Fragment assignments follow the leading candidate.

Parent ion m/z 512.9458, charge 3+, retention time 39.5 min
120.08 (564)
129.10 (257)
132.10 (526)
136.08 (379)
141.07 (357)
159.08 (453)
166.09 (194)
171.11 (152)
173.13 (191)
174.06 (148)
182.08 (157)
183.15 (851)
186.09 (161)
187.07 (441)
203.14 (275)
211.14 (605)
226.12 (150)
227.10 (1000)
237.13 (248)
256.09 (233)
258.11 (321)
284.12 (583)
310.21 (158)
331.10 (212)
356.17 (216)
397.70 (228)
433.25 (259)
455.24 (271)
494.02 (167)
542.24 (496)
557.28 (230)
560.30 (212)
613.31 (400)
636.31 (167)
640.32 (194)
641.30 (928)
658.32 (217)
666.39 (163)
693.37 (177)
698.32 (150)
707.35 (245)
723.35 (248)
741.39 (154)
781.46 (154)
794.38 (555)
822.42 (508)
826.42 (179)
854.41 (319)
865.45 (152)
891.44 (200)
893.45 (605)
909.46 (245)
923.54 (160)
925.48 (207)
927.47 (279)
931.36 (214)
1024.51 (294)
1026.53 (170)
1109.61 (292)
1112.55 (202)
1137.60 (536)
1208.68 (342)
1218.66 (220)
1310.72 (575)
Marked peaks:
159.08,a2
187.07,b2
226.12,y2-18
227.10,y2-17
258.11,b3
284.12,y3-17
310.21,int. PIV
356.17,int. AFH
455.24,b9-18^2
542.24,b5
560.30,b11-18^2
613.31,a6
641.30,b6
698.32,b7
826.42,b8
909.46,b9-18
927.47,b9
1024.51,b10
1109.61,a11
1137.60,b11
1218.66,b12-18
Matches:
1) GEAFHVGKTPIVGQP 99%
Backbone bonds with an ion: 9 of 14
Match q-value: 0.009
Organism: Bos taurus
Precursor neutral mass: 1535.816 Da
Residues the ladder does not order: G1-E2, F4-H5, V12-P15

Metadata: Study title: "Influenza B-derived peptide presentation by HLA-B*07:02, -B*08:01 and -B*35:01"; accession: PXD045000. The sample was taken from Homo sapiens. Conditions of this sample: strain: C1R.B*35:01; material: B-lymphoblastoid cells; genotype: transfected with HLA-B*35:01; treatment: uninfected; extract: HLA class I peptides immunopurified with W6/32 antibody; fraction: pool 7. Was there a digestion step? No, the peptides were measured without protease treatment. Spectra from Q Exactive.